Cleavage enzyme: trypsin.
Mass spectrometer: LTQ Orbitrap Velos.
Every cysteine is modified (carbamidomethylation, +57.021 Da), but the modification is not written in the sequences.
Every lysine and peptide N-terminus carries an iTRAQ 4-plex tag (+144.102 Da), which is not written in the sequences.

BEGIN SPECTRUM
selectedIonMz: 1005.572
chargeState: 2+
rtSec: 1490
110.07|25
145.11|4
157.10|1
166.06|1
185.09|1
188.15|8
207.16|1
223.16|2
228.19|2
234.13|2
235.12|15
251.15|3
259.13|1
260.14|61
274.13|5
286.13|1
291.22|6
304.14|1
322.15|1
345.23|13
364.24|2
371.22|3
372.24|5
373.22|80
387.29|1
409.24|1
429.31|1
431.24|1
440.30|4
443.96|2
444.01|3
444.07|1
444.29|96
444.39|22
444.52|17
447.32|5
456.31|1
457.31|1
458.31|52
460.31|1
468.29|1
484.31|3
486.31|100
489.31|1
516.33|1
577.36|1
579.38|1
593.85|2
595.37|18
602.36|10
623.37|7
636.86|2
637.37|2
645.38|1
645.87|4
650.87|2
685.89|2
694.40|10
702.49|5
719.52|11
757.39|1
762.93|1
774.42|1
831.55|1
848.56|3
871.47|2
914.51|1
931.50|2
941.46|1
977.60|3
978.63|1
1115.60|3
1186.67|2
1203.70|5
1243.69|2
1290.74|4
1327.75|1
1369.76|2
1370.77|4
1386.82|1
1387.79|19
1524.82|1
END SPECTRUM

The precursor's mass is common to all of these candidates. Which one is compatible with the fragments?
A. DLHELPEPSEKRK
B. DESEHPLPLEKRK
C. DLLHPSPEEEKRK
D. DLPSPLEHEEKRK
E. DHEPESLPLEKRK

Result: C, DLLHPSPEEEKRK.

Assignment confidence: almost certain
Annotated peaks:
291.22 → y1+
447.32 → y2+
719.52 → y3+
848.56 → y4+
977.60 → y5+
1203.70 → y7+
602.36 → y7++
1290.74 → y8+
645.87 → y8++
1387.79 → y9+
694.40 → y9++
762.93 → y10++
260.14 → b1+
373.22 → b2+
486.31 → b3+
623.37 → b4+
429.31 → y2-H2O+
702.49 → y3-NH3+
831.55 → y4-NH3+
1186.67 → y7-NH3+
593.85 → y7-NH3++
636.86 → y8-H2O++
637.37 → y8-NH3++
1370.77 → y9-NH3+
685.89 → y9-NH3++
468.29 → b3-H2O+
345.23 → a2+
458.31 → a3+
595.37 → a4+
157.10 → int. PS-CO
185.09 → int. PS
223.16 → int. LH-CO
235.12 → int. HP
251.15 → int. LH
304.14 → int. HPS-H2O
322.15 → int. HPS
364.24 → int. LLH
757.39 → int. PEEEK
110.07 → Imm-H
145.11 → cleaved tag